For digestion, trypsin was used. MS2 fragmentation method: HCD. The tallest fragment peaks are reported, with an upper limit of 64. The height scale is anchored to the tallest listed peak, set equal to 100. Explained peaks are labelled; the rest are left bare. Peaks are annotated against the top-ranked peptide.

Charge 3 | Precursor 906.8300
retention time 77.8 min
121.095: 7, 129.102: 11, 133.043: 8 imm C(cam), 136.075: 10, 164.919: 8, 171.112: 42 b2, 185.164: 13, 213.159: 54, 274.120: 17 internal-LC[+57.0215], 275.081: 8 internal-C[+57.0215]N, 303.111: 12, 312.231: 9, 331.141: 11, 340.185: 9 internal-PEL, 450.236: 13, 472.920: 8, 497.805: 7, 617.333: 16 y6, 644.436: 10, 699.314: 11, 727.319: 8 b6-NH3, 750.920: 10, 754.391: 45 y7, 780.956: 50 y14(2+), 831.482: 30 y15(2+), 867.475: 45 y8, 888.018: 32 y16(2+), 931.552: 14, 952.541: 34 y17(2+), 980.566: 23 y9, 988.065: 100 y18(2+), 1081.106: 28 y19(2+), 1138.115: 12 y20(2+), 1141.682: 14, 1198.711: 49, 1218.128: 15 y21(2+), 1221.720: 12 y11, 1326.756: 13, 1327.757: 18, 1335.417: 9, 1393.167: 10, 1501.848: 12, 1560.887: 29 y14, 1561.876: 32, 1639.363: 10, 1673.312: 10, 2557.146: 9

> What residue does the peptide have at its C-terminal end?
R, that is, arginine.

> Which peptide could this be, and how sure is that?
VALC[+57.0215]NWAELTPELLKILHSQVAGR
Conf.: high, 99%

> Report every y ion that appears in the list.
y6, y7, y8, y9, y11, y14, y15, y16, y17, y18, y19, y20 and y21.

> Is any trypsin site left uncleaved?
The missed-cleavage count is 1, with no cut after K15.